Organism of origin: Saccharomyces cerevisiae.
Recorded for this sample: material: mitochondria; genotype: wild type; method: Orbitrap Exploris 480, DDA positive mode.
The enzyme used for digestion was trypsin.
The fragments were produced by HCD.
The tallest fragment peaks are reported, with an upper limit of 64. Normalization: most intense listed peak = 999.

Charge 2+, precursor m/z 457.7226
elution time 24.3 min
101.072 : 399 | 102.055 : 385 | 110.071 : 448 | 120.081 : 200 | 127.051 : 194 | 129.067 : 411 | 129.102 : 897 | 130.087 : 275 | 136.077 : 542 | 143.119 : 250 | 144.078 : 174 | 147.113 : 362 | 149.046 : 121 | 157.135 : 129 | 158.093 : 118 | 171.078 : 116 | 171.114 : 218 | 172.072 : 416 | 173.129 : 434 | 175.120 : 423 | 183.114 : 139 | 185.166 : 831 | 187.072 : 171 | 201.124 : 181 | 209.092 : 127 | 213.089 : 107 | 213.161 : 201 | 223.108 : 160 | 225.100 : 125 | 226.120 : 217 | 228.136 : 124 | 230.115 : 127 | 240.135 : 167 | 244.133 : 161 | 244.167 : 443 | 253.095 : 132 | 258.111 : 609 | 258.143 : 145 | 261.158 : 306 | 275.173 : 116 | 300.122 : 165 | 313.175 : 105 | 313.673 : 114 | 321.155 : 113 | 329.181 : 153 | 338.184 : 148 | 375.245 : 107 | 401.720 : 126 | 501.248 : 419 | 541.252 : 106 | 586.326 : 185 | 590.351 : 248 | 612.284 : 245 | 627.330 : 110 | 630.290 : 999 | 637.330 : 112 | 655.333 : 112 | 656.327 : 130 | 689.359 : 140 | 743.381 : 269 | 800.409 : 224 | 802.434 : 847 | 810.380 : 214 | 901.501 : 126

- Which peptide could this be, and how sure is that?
  NGLEYYR - 0.99

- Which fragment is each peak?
  imm E (102.055) | imm Y (136.077) | a2 (144.078) | y1-NH3 (158.093) | b2 (172.072) | y1 (175.120) | y2-NH3 (321.155) | y2 (338.184) | y3 (501.248) | y4-H2O (612.284) | y4 (630.290) | y5 (743.381) | y6 (800.409)

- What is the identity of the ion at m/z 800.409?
  At m/z 800.409: y6, corresponding to the last 6 residues (GLEYYR), charge 1+.

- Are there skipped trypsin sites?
  No site was missed.

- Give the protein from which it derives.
  Tyrosine--tRNA ligase, mitochondrial (MSY1, P48527), residues 166 to 172.

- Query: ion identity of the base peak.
  Ion y4 is the peak at m/z 630.290: the last 4 residues (EYYR), charge 1+.